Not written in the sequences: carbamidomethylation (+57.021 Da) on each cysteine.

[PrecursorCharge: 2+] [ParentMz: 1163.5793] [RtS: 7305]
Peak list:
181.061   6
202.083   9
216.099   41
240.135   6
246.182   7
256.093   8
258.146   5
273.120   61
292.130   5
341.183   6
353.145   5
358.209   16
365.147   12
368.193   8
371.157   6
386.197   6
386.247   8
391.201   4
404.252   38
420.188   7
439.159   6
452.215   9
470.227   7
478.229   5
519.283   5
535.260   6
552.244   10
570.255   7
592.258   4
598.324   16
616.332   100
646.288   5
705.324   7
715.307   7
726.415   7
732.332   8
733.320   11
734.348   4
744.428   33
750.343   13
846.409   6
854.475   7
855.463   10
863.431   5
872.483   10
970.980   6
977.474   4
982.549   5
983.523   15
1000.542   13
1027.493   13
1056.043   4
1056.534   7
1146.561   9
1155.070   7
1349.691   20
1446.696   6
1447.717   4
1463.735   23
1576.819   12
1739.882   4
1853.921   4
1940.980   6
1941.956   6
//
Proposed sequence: SQGISNYLNWYQQKPDGTVK - near certain
Modified residues: none
Precursor error: +2.2 ppm
Matched intensity: 83%
Backbone bonds with an ion: 15 of 19
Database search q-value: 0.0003
Measured neutral mass: 2325.144 Da
Annotated peaks: 202.08 internal-SN; 216.10 b_2; 240.14 internal-GIS-H2O; 246.18 y_2; 256.09 b_3-NH3; 258.15 internal-GIS; 273.12 b_3; 292.13 internal-YQ; 341.18 internal-KPD; 365.15 internal-SNY; 368.19 b_4-H2O; 371.16 internal-PDGT; 386.25 y_4-H2O; 391.20 internal-NYL; 404.25 y_4; 420.19 internal-YQQ; 470.23 internal-PDGTV; 478.23 internal-ISNY; 519.28 y_5; 570.26 b_6-NH3; 592.26 internal-NWYQ; 598.32 y_6-H2O; 616.33 y_6; 726.42 y_7-H2O; 732.33 b_7-H2O; 733.32 b_7-NH3; 744.43 y_7; 750.34 b_7; 846.41 b_8-NH3; 854.48 y_8-H2O; 855.46 y_8-NH3; 863.43 b_8; 872.48 y_8; 970.98 y_16^2; 977.47 b_9; 982.55 y_9-H2O; 983.52 y_9-NH3; 1000.54 y_9; 1056.04 y_18^2; 1155.07 prec-NH3^2; 1349.69 y_11; 1446.70 y_12-NH3; 1463.74 y_12; 1576.82 y_13; 1739.88 y_14; 1853.92 y_15; 1940.98 y_16

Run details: The digest was prepared with trypsin. The instrument in this experiment was Q Exactive HF; ions were fragmented by HCD.